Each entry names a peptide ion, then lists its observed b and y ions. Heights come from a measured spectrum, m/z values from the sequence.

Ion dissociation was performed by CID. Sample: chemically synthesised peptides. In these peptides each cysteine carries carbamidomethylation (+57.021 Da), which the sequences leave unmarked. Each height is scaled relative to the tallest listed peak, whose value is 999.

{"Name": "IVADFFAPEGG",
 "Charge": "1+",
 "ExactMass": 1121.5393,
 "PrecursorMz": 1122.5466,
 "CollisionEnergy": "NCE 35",
 "peaks": [[359.1561, 70, "y4"], [399.2238, 10, "b4"], [430.1932, 90, "y5"], [577.2617, 50, "y6"], [693.3607, 160, "b6"], [724.3301, 30, "y7"], [764.3978, 999, "b7"], [839.3570, 40, "y8"], [861.4505, 40, "b8"], [910.3941, 40, "y9"], [990.4931, 280, "b9"], [1009.4625, 10, "y10"], [1047.5145, 220, "b10"]]}

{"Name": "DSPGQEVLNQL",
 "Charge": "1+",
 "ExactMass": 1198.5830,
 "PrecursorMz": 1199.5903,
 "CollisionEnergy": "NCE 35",
 "peaks": [[586.3559, 30, "y5"], [614.2416, 20, "b6"], [713.3101, 140, "b7"], [715.3985, 20, "y6"], [826.3941, 240, "b8"], [843.4570, 10, "y7"], [900.4785, 10, "y8"], [940.4371, 210, "b9"], [997.5313, 999, "y9"], [1068.4956, 559, "b10"], [1084.5634, 50, "y10"]]}

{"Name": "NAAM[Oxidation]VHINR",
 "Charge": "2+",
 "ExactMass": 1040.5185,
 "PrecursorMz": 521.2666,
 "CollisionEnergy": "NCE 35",
 "peaks": [[175.1190, 400, "y1"], [186.0873, 100, "b2"], [257.1244, 200, "b3"], [289.1619, 400, "y2"], [393.2080, 200, "y6²⁺"], [402.2459, 400, "y3"], [404.1598, 200, "b4"], [428.7265, 899, "y7²⁺"], [434.2107, 200, "b8²⁺"], [464.2451, 300, "y8²⁺"], [503.2282, 999, "b5"], [539.3049, 699, "y4"], [638.3733, 400, "y5"], [640.2872, 300, "b6"], [753.3712, 300, "b7"], [785.4087, 300, "y6"], [856.4458, 300, "y7"], [867.4141, 300, "b8"]]}

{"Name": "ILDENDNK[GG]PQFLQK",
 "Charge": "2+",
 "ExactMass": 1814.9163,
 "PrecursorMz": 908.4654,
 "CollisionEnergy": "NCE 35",
 "peaks": [[275.1714, 20, "y2"], [342.2024, 20, "b3"], [388.2554, 80, "y3"], [471.2449, 20, "b4"], [535.3239, 100, "y4"], [585.2878, 20, "b5"], [616.3251, 10, "y9²⁺"], [663.3824, 20, "y5"], [673.3466, 30, "y10²⁺"], [700.3148, 70, "b6"], [714.8413, 10, "b11²⁺"], [737.8679, 40, "y11²⁺"], [760.4352, 999, "y6"], [771.3834, 10, "b12²⁺"], [795.3813, 150, "y12²⁺"], [814.3577, 40, "b7"], [835.4127, 40, "b13²⁺"], [851.9234, 220, "y13²⁺"], [1002.5731, 110, "y7"], [1056.4956, 380, "b8"], [1116.6160, 140, "y8"], [1231.6429, 70, "y9"], [1281.6069, 40, "b10"], [1345.6859, 60, "y10"], [1428.6754, 60, "b11"], [1541.7594, 60, "b12"], [1589.7554, 10, "y12"], [1669.8180, 20, "b13"]]}

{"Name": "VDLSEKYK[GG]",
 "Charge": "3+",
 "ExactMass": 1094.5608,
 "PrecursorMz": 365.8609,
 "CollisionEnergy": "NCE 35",
 "peaks": [[212.6132, 30, "y2²⁺"], [215.1026, 490, "b2"], [261.1557, 110, "y1"], [276.6606, 20, "y3²⁺"], [328.1867, 669, "b3"], [336.6818, 40, "b6²⁺"], [341.1819, 160, "y4²⁺"], [384.6980, 360, "y5²⁺"], [415.2187, 30, "b4"], [418.2134, 20, "b7²⁺"], [424.2191, 100, "y2"], [441.2400, 999, "y6²⁺"], [498.7535, 529, "y7²⁺"], [544.2613, 20, "b5"], [552.3140, 80, "y3"], [672.3563, 10, "b6"], [681.3566, 160, "y4"], [768.3887, 220, "y5"]]}

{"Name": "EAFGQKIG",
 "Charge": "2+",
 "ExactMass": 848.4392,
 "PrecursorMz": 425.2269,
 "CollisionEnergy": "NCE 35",
 "peaks": [[189.1234, 100, "y2"], [201.0870, 125, "b2"], [317.2183, 999, "y3"], [325.1870, 549, "y6²⁺"], [331.1689, 50, "b6²⁺"], [348.1554, 75, "b3"], [387.7109, 400, "b7²⁺"], [405.1768, 25, "b4"], [445.2769, 125, "y4"], [502.2984, 450, "y5"], [533.2354, 25, "b5"], [649.3668, 350, "y6"], [661.3304, 100, "b6"]]}

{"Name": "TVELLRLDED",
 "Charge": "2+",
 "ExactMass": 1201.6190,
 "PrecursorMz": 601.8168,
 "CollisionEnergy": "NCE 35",
 "peaks": [[201.1234, 170, "b2"], [263.0874, 70, "y2"], [330.1660, 130, "b3"], [356.7213, 20, "b6²⁺"], [378.1143, 70, "y3"], [413.2633, 40, "b7²⁺"], [437.2375, 30, "y7²⁺"], [443.2500, 170, "b4"], [470.7767, 220, "b8²⁺"], [491.1984, 180, "y4"], [501.7588, 110, "y8²⁺"], [535.2980, 999, "b9²⁺"], [551.2930, 140, "y9²⁺"], [556.3341, 160, "b5"], [647.2995, 350, "y5"], [712.4352, 300, "b6"], [760.3835, 330, "y6"], [825.5193, 220, "b7"], [873.4677, 300, "y7"], [940.5462, 340, "b8"], [1002.5102, 849, "y8"], [1069.5887, 60, "b9"]]}

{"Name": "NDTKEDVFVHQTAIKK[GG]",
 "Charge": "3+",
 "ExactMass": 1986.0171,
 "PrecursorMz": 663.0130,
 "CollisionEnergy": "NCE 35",
 "peaks": [[230.0771, 184, "b2"], [251.6710, 20, "y3²⁺"], [261.1557, 428, "y1"], [294.6348, 41, "b5²⁺"], [331.1248, 82, "b3"], [337.7134, 20, "y5²⁺"], [352.1483, 41, "b6²⁺"], [389.2507, 326, "y2"], [401.7427, 41, "y6²⁺"], [459.2198, 61, "b4"], [470.2722, 755, "y7²⁺"], [475.2167, 102, "b8²⁺"], [502.3347, 245, "y3"], [519.8063, 143, "y8²⁺"], [524.7509, 61, "b9²⁺"], [573.3719, 347, "y4"], [588.2624, 163, "b5"], [593.3406, 897, "y9²⁺"], [642.8748, 999, "y10²⁺"], [657.3097, 184, "b11²⁺"], [674.4196, 612, "y5"], [700.3882, 347, "y11²⁺"], [703.2893, 347, "b6"], [707.8335, 122, "b12²⁺"], [743.3521, 224, "b13²⁺"], [764.9095, 551, "y12²⁺"], [799.8941, 204, "b14²⁺"], [802.3577, 530, "b7"], [828.9570, 489, "y13²⁺"], [863.9416, 184, "b15²⁺"], [879.4809, 204, "y14²⁺"], [936.9943, 20, "y15²⁺"], [939.5370, 265, "y7"], [949.4261, 143, "b8"], [1038.6055, 41, "y8"], [1048.4945, 367, "b9"], [1185.5535, 61, "b10"]]}

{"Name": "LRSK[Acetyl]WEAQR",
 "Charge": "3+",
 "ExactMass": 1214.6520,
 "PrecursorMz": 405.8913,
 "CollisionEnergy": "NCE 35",
 "peaks": [[175.1190, 90, "y1"], [187.6110, 60, "y3²⁺"], [252.1323, 30, "y4²⁺"], [264.1686, 250, "b4²⁺"], [270.1924, 70, "b2"], [303.1775, 140, "y2"], [345.1719, 360, "y5²⁺"], [357.2245, 789, "b3"], [374.2146, 999, "y3"], [421.7296, 789, "b6²⁺"], [430.2247, 40, "y6²⁺"], [457.2481, 100, "b7²⁺"], [473.7407, 70, "y7²⁺"], [503.2572, 569, "y4"], [521.2775, 50, "b8²⁺"], [527.3300, 609, "b4"], [551.7913, 80, "y8²⁺"], [689.3365, 210, "y5"], [713.4093, 130, "b5"], [842.4519, 20, "b6"]]}

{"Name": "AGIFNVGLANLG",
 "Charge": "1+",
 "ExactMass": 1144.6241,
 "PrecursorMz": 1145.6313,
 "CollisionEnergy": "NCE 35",
 "peaks": [[544.3090, 30, "y6"], [602.3297, 80, "b6"], [643.3774, 60, "y7"], [757.4203, 50, "y8"], [772.4352, 70, "b8"], [843.4723, 210, "b9"], [904.4887, 30, "y9"], [957.5153, 150, "b10"], [1070.5994, 999, "b11"]]}

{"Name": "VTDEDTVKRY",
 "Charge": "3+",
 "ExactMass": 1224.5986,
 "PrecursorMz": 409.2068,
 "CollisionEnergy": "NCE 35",
 "peaks": [[201.1234, 90, "b2"], [333.7003, 40, "y5²⁺"], [391.2138, 30, "y6²⁺"], [455.7351, 60, "y7²⁺"], [513.2485, 999, "y8²⁺"], [560.2198, 10, "b5"], [563.7724, 749, "y9²⁺"]]}

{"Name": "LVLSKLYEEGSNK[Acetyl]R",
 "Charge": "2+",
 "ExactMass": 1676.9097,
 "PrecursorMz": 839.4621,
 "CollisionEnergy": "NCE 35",
 "peaks": [[326.2438, 30, "b3"], [345.2245, 30, "y2"], [413.2758, 60, "b4"], [431.2067, 30, "y7²⁺"], [459.2674, 80, "y3"], [473.7840, 20, "b8²⁺"], [541.3708, 100, "b5"], [546.2994, 130, "y4"], [603.3209, 430, "y5"], [610.3321, 20, "b11²⁺"], [633.3279, 120, "y10²⁺"], [654.4549, 270, "b6"], [667.3535, 50, "b12²⁺"], [676.8439, 260, "y11²⁺"], [732.3635, 460, "y6"], [733.3859, 470, "y12²⁺"], [752.4063, 20, "b13²⁺"], [782.9201, 70, "y13²⁺"], [817.5182, 260, "b7"], [861.4061, 410, "y7"], [946.5608, 190, "b8"], [1024.4694, 999, "y8"], [1075.6034, 160, "b9"], [1132.6249, 70, "b10"], [1137.5535, 889, "y9"], [1219.6569, 40, "b11"], [1265.6484, 100, "y10"], [1333.6998, 20, "b12"], [1352.6804, 140, "y11"], [1465.7645, 50, "y12"], [1503.8053, 50, "b13"]]}

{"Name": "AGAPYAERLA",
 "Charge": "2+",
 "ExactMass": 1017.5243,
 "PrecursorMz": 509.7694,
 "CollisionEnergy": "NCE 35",
 "peaks": [[200.1030, 20, "b3"], [297.1557, 10, "b4"], [359.2401, 40, "y3"], [361.6952, 30, "y6²⁺"], [408.7036, 30, "b8²⁺"], [410.2216, 999, "y7²⁺"], [445.7402, 160, "y8²⁺"], [460.2191, 50, "b5"], [465.2456, 160, "b9²⁺"], [474.2509, 40, "y9²⁺"], [488.2827, 80, "y4"], [531.2562, 30, "b6"], [559.3198, 70, "y5"], [660.2988, 20, "b7"], [722.3832, 50, "y6"], [816.3999, 30, "b8"], [819.4359, 100, "y7"]]}

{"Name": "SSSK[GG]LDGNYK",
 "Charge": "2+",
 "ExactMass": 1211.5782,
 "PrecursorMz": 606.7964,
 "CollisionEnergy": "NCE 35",
 "peaks": [[175.0713, 10, "b2"], [262.1034, 10, "b3"], [310.1761, 110, "y2"], [355.1794, 10, "y6²⁺"], [424.2191, 50, "y3"], [452.2120, 10, "b8²⁺"], [476.2484, 390, "y7²⁺"], [481.2405, 420, "y4"], [504.2412, 120, "b4"], [519.7643, 999, "y8²⁺"], [533.7437, 20, "b9²⁺"], [563.2804, 140, "y9²⁺"], [596.2675, 430, "y5"], [617.3253, 90, "b5"], [709.3515, 639, "y6"], [732.3522, 210, "b6"], [789.3737, 30, "b7"], [903.4166, 60, "b8"], [951.4894, 150, "y7"], [1038.5215, 60, "y8"], [1066.4800, 110, "b9"]]}